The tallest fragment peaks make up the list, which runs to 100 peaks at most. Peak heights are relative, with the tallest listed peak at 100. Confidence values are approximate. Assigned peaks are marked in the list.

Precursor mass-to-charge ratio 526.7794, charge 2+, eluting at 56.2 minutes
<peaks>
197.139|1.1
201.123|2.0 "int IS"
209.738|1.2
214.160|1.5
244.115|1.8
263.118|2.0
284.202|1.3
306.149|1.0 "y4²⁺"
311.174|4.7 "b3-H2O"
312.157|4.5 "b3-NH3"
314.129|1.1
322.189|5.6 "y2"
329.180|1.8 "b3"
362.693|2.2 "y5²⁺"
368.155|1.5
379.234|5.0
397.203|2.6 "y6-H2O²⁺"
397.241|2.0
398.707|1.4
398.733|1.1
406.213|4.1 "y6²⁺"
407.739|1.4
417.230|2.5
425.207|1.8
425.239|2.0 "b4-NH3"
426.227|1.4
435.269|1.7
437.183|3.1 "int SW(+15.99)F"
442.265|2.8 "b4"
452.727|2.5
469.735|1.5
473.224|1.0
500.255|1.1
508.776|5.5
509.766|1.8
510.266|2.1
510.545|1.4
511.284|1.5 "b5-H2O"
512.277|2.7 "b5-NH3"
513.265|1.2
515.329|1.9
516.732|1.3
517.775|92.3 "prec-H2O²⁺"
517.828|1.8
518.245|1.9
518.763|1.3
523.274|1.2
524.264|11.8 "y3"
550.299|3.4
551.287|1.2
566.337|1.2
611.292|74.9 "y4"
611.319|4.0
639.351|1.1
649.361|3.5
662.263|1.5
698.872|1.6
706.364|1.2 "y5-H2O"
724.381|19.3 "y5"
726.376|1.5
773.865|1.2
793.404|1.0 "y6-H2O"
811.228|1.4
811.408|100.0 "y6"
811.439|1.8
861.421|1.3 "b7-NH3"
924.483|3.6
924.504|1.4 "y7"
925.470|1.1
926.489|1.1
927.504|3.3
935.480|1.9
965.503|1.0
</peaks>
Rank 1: QISLSW(+15.99)FR
Match confidence: probable
Modified residues: oxidation on W6
Chemical formula: C49H73N13O13

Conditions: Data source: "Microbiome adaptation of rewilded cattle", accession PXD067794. The sample is from Bos taurus. Sample conditions: material: feces; setting: rewilded free-ranging herd, forest and coastal foraging; extract: microbial cell protein, in-gel tryptic digest. Digest: trypsin. Which instrument? timsTOF Pro.